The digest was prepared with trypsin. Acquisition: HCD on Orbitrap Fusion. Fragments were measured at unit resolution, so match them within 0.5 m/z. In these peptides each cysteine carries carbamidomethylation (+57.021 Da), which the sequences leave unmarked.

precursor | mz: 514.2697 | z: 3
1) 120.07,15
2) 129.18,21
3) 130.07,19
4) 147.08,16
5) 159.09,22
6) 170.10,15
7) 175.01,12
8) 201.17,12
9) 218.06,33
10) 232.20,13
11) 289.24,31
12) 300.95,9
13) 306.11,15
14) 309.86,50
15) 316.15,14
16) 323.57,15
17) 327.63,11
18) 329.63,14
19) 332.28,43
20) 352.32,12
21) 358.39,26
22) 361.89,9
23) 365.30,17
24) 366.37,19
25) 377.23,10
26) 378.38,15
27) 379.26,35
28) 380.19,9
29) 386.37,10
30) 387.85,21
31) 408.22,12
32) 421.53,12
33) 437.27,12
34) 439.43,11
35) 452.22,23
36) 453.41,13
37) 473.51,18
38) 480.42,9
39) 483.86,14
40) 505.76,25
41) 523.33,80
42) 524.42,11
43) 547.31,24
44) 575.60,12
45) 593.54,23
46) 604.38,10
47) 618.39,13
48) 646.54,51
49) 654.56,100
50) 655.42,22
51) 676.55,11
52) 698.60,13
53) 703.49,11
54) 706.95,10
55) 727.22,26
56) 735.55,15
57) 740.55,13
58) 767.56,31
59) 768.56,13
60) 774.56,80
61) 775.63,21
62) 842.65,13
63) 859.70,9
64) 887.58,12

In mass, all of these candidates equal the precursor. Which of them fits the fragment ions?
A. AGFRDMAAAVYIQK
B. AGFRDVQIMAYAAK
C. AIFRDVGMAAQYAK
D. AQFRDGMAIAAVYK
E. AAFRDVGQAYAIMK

The answer is B, AGFRDVQIMAYAAK. b and y ions matched to peaks: 6 for A, 17 for B, 5 for C, 7 for D and 3 for E.

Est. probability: 99%
Interpreted peaks:
  654.56 y6
  774.56 b7
  523.33 y5
  646.54 b6
  218.06 y2
  767.56 y7
  289.24 y3
  547.31 b5
  452.22 y4
  655.42 y6 13C
  387.85 b7^2+
  129.18 b2
  775.63 b7 13C
  147.08 y1
  120.07 imm. F
  735.55 y13^2+
  768.56 y7 13C
  201.17 y2-NH3
  887.58 b8
  524.42 y5 13C
  706.95 y12^2+